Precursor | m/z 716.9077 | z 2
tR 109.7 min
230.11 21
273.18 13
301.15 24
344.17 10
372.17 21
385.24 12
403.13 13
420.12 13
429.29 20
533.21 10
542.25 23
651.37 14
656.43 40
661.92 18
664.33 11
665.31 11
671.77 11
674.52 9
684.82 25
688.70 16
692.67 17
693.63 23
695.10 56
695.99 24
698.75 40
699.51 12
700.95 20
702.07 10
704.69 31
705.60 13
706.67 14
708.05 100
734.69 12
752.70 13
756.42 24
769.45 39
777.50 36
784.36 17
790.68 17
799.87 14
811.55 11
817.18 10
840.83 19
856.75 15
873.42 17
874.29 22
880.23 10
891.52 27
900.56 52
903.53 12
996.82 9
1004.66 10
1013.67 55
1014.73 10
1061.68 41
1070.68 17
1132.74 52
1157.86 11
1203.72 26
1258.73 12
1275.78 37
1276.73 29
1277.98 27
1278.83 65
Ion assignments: y4 at 420.12, y5 +I at 533.21, y6 +M at 664.33, y7 +L at 777.50, y8 +N at 891.52, y9 +I at 1004.66, y10 +G at 1061.68, y11 +A at 1132.74, b1 +(+229.16)-A at 301.15, b2 +A at 372.17, b3 +G at 429.29, b4 +I at 542.25, b5 +N at 656.43, b6 +L at 769.45, b7 +M at 900.56, b8 +I at 1013.67, b9 +G at 1070.68, b11 +ST at 1258.73, a1 at 273.18, p-H2O++ at 708.05, b8 M+1 at 1014.73
Likeliest peptide: (+229.16)-AAGINLMIGSTR
Confidence: 99%
PTMs: a TMT 6/10/11-plex tag on the N-terminus
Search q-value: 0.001
Precursor neutral mass: 1431.801 Da
Residues the ladder does not order: S10-T11

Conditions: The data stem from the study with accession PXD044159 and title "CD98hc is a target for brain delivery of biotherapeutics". Species of origin: Homo sapiens. Brain capillaries lysed in DDM buffer, sonicated, reduced/alkylated, TCA-precipitated, LysC/trypsin digested, TMT 10-plex labelled, pooled, high-pH reversed-phase fractionated into 8 fractions; LC-MS2/MS3 on Orbitrap Fusion. enzyme=trypsin. Acquisition: CID on Orbitrap Fusion. Low-resolution MS/MS; allow 0.5 m/z on fragment masses.